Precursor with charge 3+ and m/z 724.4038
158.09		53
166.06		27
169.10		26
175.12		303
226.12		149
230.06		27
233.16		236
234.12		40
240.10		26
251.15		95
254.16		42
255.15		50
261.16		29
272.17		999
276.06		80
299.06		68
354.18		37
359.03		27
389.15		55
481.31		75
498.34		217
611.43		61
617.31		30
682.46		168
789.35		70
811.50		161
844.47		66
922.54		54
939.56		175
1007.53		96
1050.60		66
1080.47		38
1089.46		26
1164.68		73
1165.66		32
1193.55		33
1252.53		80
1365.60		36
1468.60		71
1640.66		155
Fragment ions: 175.12 [y1+] | 498.34 [y4+] | 611.43 [y5+] | 682.46 [y6+] | 811.50 [y7+] | 939.56 [y8+] | 1164.68 [y10+] | 251.15 [b2+] | 844.47 [b9+] | 1007.53 [b10+] | 158.09 [y1-NH3+] | 481.31 [y4-NH3+] | 922.54 [y8-NH3+] | 1050.60 [y9-NH3+] | 169.10 [int PA] | 226.12 [int PQ] | 354.18 [int PQQ]
Suggested sequence: LHPTPALGGYPQQEALPIIR
Match confidence: fairly high
Other contenders: none in contention
Formula: C100H159N27O27
Monoisotopic mass: 2170.1899 Da
Matched intensity: 45%
Bond coverage: 9 of 19
Protein: Isochorismate synthase MenF (menF, A0A0B6AC05)

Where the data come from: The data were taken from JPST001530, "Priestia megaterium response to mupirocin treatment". Species of origin: Priestia megaterium NBRC 15308 = ATCC 14581. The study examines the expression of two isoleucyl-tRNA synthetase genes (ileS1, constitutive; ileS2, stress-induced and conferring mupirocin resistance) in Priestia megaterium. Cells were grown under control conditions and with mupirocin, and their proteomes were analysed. Sample conditions: strain: NBRC 15308 (ATCC 14581). The digesting enzyme was trypsin. Instrument for these spectra: Q Exactive.